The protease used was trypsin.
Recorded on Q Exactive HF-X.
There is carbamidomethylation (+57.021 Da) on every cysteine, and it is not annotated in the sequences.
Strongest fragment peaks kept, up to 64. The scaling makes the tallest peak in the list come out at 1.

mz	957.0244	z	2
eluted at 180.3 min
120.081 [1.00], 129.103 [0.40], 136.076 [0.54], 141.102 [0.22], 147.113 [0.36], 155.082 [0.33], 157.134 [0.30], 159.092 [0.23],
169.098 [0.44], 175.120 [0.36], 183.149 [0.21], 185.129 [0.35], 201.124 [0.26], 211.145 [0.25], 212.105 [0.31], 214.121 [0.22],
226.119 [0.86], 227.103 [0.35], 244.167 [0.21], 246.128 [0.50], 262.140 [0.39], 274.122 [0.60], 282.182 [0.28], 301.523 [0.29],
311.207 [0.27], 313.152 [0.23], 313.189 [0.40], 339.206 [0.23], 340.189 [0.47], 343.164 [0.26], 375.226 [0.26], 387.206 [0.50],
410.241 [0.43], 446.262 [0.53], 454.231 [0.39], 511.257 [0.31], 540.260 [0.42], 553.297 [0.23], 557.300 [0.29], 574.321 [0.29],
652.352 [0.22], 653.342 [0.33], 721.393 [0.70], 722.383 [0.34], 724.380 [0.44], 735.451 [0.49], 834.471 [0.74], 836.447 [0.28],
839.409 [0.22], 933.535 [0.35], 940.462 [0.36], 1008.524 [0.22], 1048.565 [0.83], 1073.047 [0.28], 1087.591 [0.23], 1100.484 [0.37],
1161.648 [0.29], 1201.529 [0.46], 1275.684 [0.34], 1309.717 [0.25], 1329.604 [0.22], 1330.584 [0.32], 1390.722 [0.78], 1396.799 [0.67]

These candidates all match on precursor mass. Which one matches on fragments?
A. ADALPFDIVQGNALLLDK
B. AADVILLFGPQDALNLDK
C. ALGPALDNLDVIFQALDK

C fits best.

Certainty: near certain, 99%
Fragment ions: 120.08 is imm. F, 226.12 is internal GPA, 1048.57 is y9, 1390.72 is y12, 834.47 is y7, 721.39 is y6, 446.26 is y4, 410.24 is b5, 129.10 is y1-H2O, 313.19 is internal QAL, 262.14 is y2, 147.11 is y1, 185.13 is b2, 933.54 is y8, 1275.68 is y11, 157.13 is a2, 1161.65 is y10, 557.30 is y5-NH3, 574.32 is y5, 836.45 is y15 2+, 282.18 is internal PAL, 311.21 is a4, 375.23 is y3, 343.16 is internal LDN, 339.21 is b4